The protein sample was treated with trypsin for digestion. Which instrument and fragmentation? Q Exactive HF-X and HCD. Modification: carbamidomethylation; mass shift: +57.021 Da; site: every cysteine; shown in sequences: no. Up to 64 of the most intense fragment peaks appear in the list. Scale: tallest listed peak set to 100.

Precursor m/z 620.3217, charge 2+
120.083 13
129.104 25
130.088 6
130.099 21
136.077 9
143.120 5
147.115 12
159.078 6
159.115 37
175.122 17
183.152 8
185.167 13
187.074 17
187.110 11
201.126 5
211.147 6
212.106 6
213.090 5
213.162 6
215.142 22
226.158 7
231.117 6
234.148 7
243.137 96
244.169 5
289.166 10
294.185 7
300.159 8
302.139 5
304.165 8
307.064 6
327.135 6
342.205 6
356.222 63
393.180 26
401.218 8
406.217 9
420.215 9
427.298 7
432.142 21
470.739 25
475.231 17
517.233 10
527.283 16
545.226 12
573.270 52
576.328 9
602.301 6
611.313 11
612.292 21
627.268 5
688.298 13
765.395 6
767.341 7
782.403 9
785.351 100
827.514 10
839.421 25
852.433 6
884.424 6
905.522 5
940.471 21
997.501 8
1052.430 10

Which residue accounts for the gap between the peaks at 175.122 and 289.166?
They sit 114.044 apart, and that matches asparagine (N) (residue mass 114.043).

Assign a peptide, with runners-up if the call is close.
GELTGGLHGENR
Confidence: highly likely

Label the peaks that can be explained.
175.122,y1 +R
289.166,y2 +N
475.231,y4 +GE
612.292,y5 +H
782.403,y7 +GL
839.421,y8 +G
420.215,y8²⁺
940.471,y9 +T
470.739,y9²⁺
527.283,y10²⁺ +L
187.074,b2 +GE
300.159,b3 +L
765.395,b8
159.078,a2
611.313,p-H2O²⁺

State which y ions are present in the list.
y1, y2, y4, y5, y7, y8, y9 and y10.

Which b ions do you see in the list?
b2, b3 and b8.

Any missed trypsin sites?
None were missed.